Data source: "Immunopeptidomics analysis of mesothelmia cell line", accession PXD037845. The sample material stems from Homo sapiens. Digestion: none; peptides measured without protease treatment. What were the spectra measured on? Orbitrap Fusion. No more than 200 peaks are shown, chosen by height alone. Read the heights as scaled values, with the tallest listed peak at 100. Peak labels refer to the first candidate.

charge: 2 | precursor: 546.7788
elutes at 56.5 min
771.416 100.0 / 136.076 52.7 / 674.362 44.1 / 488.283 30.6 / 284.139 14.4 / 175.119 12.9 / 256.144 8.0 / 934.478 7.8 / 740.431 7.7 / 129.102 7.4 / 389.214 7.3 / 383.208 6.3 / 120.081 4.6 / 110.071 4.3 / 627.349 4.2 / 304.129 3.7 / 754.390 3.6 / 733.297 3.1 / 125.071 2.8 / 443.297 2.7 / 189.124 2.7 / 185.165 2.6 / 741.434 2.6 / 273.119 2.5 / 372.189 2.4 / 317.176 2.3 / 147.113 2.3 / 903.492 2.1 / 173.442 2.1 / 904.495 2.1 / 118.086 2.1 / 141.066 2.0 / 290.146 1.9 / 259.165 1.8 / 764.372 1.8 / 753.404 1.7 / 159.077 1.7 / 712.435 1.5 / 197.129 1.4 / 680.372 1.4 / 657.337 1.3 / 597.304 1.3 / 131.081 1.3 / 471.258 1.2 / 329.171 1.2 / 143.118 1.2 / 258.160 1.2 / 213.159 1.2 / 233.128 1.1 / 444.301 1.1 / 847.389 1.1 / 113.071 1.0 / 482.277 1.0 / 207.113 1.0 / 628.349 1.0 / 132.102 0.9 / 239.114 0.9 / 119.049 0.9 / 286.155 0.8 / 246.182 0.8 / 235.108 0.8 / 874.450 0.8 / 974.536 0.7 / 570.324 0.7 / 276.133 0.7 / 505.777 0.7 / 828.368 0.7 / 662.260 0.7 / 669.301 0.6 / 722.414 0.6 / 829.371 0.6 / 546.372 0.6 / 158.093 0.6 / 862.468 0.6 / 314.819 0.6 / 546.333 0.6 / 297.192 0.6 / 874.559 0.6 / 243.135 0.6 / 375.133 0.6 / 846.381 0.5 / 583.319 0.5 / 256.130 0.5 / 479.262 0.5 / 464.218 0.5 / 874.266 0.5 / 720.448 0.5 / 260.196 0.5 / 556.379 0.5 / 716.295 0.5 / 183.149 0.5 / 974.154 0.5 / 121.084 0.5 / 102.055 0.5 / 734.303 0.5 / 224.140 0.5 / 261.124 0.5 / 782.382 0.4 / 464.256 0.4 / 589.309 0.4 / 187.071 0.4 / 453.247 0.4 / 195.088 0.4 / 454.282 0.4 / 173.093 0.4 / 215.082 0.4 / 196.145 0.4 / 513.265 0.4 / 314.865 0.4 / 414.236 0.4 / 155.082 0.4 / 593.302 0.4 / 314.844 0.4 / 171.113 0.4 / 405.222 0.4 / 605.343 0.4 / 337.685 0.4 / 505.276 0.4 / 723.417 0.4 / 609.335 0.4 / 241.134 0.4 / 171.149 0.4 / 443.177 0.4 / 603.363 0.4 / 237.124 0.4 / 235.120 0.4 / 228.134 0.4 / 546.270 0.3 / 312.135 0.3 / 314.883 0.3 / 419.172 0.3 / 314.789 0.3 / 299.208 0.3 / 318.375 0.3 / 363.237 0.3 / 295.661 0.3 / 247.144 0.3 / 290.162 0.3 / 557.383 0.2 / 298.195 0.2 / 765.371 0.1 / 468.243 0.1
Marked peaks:
131.08  a2
136.08  imm. Y
141.07  b2-H2O
158.09  y1-NH3
159.08  b2
175.12  y1
233.13  int(YP-CO)
256.14  int(PW-CO)
258.16  int(WV-CO)
261.12  int(YP)
273.12  y2-NH3
284.14  int(PW)
286.16  int(WV)
290.15  y2
304.13  b3-H2O
329.17  y5-NH3 2+
337.69  y5 2+
372.19  y3-NH3
383.21  int(PWV)
389.21  y3
471.26  y4-NH3
482.28  int(PWVV)
488.28  y4
546.27  int(YPWV)
597.30  int(PWVVD)
657.34  y5-NH3
674.36  y5
753.40  y6-H2O
754.39  y6-NH3
771.42  y6
934.48  y7
Suggested sequence: GTYPWVVDR
Match probability: 0.99
Modified residues: none
Elemental formula: C51H73N13O14
Matched intensity: 74%
Protein match: Transmembrane protein 104 (TMEM104, Q8NE00)
Protein positions: 389-397
Observed mass: 1091.543 Da
Order taken from the database: G1-T2